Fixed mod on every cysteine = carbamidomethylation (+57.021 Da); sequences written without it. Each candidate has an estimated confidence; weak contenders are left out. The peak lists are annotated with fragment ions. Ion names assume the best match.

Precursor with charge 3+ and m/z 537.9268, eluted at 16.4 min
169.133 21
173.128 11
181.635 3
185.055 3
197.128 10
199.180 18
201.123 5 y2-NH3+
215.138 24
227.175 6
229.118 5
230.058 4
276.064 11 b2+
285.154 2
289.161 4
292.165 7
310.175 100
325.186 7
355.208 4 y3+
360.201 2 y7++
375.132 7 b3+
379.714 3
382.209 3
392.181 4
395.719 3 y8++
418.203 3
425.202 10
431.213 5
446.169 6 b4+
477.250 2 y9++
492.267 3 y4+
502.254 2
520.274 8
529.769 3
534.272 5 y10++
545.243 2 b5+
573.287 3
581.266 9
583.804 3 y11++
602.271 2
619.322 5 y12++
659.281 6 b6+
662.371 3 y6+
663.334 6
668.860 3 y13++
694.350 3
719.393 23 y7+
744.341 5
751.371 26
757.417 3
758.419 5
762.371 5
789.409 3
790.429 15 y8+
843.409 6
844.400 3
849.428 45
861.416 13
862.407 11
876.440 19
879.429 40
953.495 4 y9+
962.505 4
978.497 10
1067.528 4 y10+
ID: CDVAVNYAGGLHHAK
Probability correct: 99%
PTMs: only the fixed ones | Calculated monoisotopic mass: 1610.7624 Da | Mass error: -2.3 ppm | Matched intensity: 20% | Bonds covered: 10 of 14 | Organism: Saccharomyces cerevisiae | Measured neutral mass: 1610.759 Da

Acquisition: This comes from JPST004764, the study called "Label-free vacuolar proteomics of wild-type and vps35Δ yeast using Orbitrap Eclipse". The sample originates from Saccharomyces cerevisiae. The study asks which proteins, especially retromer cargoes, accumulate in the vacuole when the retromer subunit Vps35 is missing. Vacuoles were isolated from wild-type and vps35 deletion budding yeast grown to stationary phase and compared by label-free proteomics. The sample: strain: BY4741; material: isolated vacuoles; genotype: vps35 deletion; time: stationary phase. Protein digestion was performed with trypsin. The measurements used Orbitrap Eclipse as the mass spectrometer and HCD for fragmentation.